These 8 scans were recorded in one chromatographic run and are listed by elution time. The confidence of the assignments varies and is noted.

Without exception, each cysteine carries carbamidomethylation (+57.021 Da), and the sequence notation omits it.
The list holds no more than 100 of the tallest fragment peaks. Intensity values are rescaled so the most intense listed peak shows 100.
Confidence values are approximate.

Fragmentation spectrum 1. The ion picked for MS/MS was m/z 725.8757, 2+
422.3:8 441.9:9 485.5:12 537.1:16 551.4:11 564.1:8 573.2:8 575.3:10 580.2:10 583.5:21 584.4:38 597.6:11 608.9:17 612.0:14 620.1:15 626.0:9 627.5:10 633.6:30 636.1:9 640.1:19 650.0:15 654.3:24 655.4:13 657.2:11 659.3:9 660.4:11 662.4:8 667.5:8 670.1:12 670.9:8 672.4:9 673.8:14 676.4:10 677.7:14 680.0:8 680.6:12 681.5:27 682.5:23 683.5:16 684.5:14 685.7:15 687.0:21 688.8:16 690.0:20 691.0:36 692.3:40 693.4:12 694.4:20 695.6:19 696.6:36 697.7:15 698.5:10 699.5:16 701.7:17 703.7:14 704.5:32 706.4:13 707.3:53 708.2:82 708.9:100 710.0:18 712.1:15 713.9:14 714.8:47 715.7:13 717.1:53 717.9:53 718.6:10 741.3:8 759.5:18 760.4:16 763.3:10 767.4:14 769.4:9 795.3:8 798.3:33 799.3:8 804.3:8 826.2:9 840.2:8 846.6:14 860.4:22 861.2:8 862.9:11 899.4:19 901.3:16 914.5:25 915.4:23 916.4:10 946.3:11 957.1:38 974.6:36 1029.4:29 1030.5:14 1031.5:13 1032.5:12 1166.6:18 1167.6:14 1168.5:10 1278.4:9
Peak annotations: [(654.3, "y6"), (767.4, "y7 +I"), (914.5, "y8 +F"), (1029.4, "y9 +D"), (1166.6, "y10 +H"), (422.3, "b4"), (537.1, "b5 +D"), (717.1, "precursor-H2O²⁺"), (655.4, "y6 M+1"), (1030.5, "y9 M+1"), (1167.6, "y10 M+1")]
Best candidate: GKVHDFIAYSSAR
Estimated confidence: 0.90
Theoretical neutral mass: 1449.7365 Da
Precursor error: +0.3 ppm
Backbone bonds with an ion: 5 of 12
Neutral mass: 1449.737 Da

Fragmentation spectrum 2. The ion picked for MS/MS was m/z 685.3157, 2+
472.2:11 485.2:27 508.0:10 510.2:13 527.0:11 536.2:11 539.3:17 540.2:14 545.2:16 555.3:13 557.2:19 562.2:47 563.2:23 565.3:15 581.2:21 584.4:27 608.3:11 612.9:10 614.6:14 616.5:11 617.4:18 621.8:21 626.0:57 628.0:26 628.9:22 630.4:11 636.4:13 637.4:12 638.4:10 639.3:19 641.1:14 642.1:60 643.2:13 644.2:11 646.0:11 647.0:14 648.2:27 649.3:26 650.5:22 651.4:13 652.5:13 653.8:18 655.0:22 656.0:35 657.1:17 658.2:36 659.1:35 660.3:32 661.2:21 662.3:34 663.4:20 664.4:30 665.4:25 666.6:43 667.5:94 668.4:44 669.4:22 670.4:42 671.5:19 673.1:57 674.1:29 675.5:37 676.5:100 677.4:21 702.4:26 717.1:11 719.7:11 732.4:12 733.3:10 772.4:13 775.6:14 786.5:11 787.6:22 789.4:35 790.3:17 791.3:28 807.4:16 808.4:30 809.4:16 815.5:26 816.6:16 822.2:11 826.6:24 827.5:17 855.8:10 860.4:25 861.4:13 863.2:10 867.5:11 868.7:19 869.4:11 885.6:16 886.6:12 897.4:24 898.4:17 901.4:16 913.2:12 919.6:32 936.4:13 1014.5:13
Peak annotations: [(562.2, "y5"), (675.5, "y6 +I"), (789.4, "y7 +N"), (860.4, "y8 +A"), (510.2, "b5"), (581.2, "b6 +A"), (808.4, "b8 +NI"), (936.4, "b9 +Q"), (676.5, "precursor-H2O²⁺"), (809.4, "b8 M+1"), (861.4, "y8 M+1")]
Best candidate: SSTSFANIQENAT
Estimated confidence: 0.90
Theoretical neutral mass: 1368.6157 Da
Precursor error: +0.8 ppm
Backbone bonds with an ion: 5 of 12
Neutral mass: 1368.617 Da

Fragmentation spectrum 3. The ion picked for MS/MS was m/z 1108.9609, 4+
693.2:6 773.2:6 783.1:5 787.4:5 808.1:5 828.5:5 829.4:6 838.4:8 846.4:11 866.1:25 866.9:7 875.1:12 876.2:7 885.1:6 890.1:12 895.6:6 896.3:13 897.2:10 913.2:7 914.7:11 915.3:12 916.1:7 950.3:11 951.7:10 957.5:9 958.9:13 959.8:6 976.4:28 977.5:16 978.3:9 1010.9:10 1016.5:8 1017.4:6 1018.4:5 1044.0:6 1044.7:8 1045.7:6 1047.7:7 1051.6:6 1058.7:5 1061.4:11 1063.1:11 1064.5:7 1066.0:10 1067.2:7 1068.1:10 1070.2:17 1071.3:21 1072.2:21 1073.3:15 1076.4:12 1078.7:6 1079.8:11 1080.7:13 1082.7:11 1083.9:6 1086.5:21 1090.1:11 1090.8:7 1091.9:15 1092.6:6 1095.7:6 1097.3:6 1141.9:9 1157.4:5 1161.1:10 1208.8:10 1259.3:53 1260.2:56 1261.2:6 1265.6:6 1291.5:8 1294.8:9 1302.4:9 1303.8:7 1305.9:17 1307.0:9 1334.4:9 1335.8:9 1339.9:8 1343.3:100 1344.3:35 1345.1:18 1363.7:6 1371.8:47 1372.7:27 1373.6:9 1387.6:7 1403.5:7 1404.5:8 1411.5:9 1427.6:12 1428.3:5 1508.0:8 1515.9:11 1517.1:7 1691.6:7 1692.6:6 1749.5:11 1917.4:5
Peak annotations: [(976.4, "y8"), (1291.5, "y11 +SLD"), (1259.3, "y22²⁺"), (1294.8, "y23²⁺ +A"), (1343.3, "y24²⁺ +P"), (1371.8, "y25²⁺ +G"), (957.5, "y26³⁺ +Q"), (1515.9, "y27²⁺ +C"), (1010.9, "y27³⁺"), (1044.7, "y28³⁺ +T"), (1071.3, "b10"), (1302.4, "b12 +CA"), (1403.5, "b13 +T"), (1691.6, "b15 +CQ"), (846.4, "b15²⁺"), (875.1, "b16²⁺ +G"), (958.9, "b18²⁺ +PA"), (977.5, "y8 M+1"), (1692.6, "b15 M+1")]
Best candidate: ASVCTPCHASCATCQGPAPTDCLSCPSHASLDPVEQTCSR
Estimated confidence: 0.90
Theoretical neutral mass: 4431.8164 Da
Precursor error: -0.4 ppm
Backbone bonds with an ion: 10 of 39
Neutral mass: 4431.814 Da

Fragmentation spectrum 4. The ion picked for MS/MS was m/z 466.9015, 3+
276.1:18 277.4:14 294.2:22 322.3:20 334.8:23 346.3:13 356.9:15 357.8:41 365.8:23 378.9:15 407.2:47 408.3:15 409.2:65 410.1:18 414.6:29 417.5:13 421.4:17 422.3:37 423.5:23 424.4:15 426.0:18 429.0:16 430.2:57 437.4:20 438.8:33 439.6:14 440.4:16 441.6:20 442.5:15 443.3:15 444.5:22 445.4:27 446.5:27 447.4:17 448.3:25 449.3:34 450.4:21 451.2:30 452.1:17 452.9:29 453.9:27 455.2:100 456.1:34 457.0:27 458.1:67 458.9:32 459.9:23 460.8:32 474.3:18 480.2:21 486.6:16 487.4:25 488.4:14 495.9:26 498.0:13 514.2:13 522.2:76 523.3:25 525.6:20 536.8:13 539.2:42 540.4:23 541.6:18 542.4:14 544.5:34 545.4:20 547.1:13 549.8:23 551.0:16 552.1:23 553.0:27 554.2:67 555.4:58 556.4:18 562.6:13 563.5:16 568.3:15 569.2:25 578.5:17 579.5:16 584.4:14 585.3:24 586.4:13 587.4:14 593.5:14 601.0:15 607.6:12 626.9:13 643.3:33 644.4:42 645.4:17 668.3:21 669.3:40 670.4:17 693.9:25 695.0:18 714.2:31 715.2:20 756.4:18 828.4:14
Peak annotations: [(294.2, "y2 +FK"), (409.2, "y3 +D"), (522.2, "y4 +L"), (669.3, "y5 +F"), (756.4, "y6 +S"), (378.9, "y6²⁺"), (514.2, "b4"), (643.3, "b5 +E"), (322.3, "b5²⁺"), (365.8, "b6²⁺ +S"), (495.9, "b8²⁺ +FL"), (626.9, "b10²⁺ or y10-H2O²⁺"), (460.8, "precursor-H2O³⁺"), (410.1, "y3 M+1"), (523.3, "y4 M+1"), (670.4, "y5 M+1")]
Best candidate: KQEQESFLDFK
Estimated confidence: 0.95
Theoretical neutral mass: 1397.6827 Da
Precursor error: -0.0 ppm
Backbone bonds with an ion: 6 of 10
Neutral mass: 1397.683 Da

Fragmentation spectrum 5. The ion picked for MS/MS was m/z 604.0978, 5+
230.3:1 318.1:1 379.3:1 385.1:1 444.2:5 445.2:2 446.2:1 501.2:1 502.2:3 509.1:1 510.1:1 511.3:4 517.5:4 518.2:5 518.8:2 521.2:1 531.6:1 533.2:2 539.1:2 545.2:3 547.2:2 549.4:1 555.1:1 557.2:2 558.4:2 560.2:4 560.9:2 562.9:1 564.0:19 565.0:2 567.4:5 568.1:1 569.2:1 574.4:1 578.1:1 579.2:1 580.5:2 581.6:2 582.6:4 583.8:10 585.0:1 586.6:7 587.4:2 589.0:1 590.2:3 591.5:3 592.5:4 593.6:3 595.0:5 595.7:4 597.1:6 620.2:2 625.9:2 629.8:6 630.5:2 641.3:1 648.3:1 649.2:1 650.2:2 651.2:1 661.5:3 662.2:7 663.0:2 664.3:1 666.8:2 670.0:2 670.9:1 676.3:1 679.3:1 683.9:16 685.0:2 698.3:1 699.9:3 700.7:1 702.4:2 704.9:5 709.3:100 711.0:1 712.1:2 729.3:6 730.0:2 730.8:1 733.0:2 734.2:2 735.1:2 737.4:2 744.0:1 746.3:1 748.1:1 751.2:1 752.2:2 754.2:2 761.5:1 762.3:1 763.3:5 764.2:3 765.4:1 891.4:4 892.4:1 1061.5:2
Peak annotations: [(709.3, "y6 or b6")]
Best candidate: DTVTYEDVHVNFTKEEWTLLHPSQK
Estimated confidence: 0.40
Other contenders: another sequence or form (0.60)
Neutral mass: 3015.453 Da

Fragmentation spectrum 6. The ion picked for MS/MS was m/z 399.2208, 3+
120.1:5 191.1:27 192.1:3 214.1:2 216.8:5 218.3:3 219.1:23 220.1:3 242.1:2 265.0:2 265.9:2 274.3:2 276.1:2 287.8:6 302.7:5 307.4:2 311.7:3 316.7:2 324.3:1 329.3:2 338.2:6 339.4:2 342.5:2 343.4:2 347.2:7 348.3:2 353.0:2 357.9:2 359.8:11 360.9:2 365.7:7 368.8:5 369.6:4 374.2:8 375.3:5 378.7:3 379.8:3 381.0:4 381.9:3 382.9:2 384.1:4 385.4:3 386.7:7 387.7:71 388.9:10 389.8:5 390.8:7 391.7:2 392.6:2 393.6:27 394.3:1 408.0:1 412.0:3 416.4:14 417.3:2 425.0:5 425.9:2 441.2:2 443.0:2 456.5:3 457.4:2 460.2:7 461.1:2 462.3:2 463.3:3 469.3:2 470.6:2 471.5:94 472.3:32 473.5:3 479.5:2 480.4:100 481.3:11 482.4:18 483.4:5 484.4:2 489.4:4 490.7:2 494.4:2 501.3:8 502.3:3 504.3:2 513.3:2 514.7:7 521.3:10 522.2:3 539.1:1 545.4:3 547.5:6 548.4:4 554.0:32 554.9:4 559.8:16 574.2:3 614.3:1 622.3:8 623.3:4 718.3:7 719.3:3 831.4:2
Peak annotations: [(374.2, "y3 +NLK"), (521.3, "y4 +F"), (622.3, "y5 +T"), (311.7, "y5²⁺"), (489.4, "y8²⁺ +QIN"), (219.1, "b2 +AF"), (347.2, "b3 +Q"), (460.2, "b4 +I"), (574.2, "b5 +N"), (242.1, "y2-H2O"), (359.8, "y6-H2O²⁺"), (416.4, "y7-H2O²⁺"), (480.4, "y8-H2O²⁺"), (554.0, "y9-H2O²⁺"), (191.1, "a2"), (120.1, "immonium F"), (461.1, "b4 M+1"), (522.2, "y4 M+1"), (623.3, "y5 M+1")]
Best candidate: AFQINTFNLK
Estimated confidence: 0.99
Theoretical neutral mass: 1194.6397 Da
Precursor error: +0.7 ppm
Backbone bonds with an ion: 6 of 9
Neutral mass: 1194.641 Da

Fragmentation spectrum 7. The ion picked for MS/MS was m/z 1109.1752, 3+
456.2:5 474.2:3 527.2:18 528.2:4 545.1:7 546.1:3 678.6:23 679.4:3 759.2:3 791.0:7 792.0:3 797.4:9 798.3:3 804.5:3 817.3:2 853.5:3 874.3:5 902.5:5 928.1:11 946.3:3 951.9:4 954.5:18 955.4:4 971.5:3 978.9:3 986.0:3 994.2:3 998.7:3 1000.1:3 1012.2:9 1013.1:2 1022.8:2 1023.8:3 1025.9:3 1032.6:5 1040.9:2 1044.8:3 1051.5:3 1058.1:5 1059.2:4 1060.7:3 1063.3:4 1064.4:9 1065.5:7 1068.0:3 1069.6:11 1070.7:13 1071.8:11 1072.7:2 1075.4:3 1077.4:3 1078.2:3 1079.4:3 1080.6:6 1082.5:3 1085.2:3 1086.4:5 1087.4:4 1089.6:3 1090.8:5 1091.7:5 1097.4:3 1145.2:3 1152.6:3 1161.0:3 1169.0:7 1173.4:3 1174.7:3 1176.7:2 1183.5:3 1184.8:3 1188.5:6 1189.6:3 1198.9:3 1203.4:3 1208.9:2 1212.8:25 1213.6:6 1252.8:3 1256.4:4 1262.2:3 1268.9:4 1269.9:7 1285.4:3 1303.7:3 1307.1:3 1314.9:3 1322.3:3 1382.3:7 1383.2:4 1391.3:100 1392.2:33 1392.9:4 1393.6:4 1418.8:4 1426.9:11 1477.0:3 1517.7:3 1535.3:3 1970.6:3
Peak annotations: [(797.4, "y8"), (1064.4, "y11 +PGL"), (678.6, "y14²⁺ +PGH"), (791.0, "y17²⁺ +GPA"), (954.5, "y20²⁺ +PDD"), (1012.2, "y21²⁺ +D"), (1069.6, "y22²⁺ +D"), (1169.0, "y24²⁺ +QA"), (1212.8, "y25²⁺ +S"), (1391.3, "y28²⁺ +PFL"), (928.1, "y28³⁺"), (474.2, "b5"), (545.1, "b6 +A"), (902.5, "b9 +PFL"), (1188.5, "b12 +SQA"), (1303.7, "b13 +D"), (527.2, "b6-H2O"), (971.5, "b10-H2O"), (1426.9, "y29²⁺ or y15"), (528.2, "b6-H2O M+1"), (546.1, "b6 M+1"), (798.3, "y8 M+1"), (1065.5, "y11 M+1"), (1189.6, "b12 M+1")]
Best candidate: (+42.01)-AGSDTAPFLSQADDPDDGPAPGHPGLPGPMGNPK
Estimated confidence: 0.90
Theoretical neutral mass: 3324.4993 Da
Precursor error: +1.3 ppm
Backbone bonds with an ion: 11 of 33
Neutral mass: 3324.504 Da

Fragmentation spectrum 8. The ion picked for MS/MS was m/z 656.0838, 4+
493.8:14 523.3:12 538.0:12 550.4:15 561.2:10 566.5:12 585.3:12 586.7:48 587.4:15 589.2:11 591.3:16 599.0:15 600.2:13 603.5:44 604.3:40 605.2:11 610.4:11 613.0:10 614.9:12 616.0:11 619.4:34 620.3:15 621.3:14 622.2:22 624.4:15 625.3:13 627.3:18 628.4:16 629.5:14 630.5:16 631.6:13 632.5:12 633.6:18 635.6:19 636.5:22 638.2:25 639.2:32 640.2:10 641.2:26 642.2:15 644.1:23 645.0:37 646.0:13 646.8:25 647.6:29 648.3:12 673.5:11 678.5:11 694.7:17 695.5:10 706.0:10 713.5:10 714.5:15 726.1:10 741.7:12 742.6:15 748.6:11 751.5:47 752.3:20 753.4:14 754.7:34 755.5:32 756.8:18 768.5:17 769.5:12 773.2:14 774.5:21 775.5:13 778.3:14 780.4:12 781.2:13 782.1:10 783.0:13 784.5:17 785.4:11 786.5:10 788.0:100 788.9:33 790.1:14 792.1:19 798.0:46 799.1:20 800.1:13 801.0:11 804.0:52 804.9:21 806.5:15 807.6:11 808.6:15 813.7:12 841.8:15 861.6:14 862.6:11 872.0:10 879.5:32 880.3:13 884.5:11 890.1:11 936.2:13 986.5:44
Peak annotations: [(879.5, "y7"), (788.0, "y20³⁺"), (936.2, "b16²⁺")]
Best candidate: FLPYRDTNLGQPVIQQFEQDGR
Estimated confidence: 0.90
Theoretical neutral mass: 2620.3034 Da
Precursor error: +1.0 ppm
Backbone bonds with an ion: 3 of 21
Neutral mass: 2620.306 Da

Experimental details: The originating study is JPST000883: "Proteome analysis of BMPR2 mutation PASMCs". The sample is from Mus musculus. Recorded for this sample: material: pulmonary artery smooth muscle cells; treatment: hypoxia. The digestion used trypsin. The measurements were made on Orbitrap Fusion ETD. The fragment scans are low resolution (about ±0.5 m/z).